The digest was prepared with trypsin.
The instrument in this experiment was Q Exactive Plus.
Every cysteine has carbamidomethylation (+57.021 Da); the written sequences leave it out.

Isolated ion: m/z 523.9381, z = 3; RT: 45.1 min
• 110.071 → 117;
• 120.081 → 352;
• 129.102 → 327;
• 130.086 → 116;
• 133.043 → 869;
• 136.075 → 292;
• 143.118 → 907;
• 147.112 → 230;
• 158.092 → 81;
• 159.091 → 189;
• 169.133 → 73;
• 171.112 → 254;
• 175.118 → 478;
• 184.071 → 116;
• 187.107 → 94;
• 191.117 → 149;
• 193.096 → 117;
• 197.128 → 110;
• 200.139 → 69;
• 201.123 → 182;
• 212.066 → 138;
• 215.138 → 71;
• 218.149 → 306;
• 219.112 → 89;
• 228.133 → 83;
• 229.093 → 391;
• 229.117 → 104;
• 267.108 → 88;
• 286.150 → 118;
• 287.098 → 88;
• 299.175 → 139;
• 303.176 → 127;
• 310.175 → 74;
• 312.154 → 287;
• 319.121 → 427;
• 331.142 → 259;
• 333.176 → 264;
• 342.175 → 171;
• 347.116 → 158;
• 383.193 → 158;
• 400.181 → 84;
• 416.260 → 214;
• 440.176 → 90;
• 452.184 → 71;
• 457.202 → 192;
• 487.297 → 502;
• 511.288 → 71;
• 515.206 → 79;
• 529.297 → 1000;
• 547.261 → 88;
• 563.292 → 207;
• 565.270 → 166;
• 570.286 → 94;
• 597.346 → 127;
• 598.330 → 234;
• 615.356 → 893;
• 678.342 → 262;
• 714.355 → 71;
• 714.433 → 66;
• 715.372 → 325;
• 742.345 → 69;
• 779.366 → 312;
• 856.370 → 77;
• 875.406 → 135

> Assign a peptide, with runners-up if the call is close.
NNIDLGNDVQALQR
Est. probability: 99%
Runners-up: nothing close

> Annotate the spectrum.
y5: 615.356
y4: 487.297
y1: 175.118
b2: 229.093
y5-NH3: 598.330
y3: 416.260
b4: 457.202
b3: 342.175
b2-NH3: 212.066
y2: 303.176
y2-NH3: 286.150
b5: 570.286
b4-NH3: 440.176
internal GND: 287.098
internal DLGN: 400.181
y1-NH3: 158.092
b8: 856.370
Looks chimeric with: GLCWPVDAK, charge 2, m/z 523.26; its peaks: y1 147.112, b2 171.112, y2 218.149, b3 331.142, y3 333.176, y5 529.297, y6 715.372, y7 875.406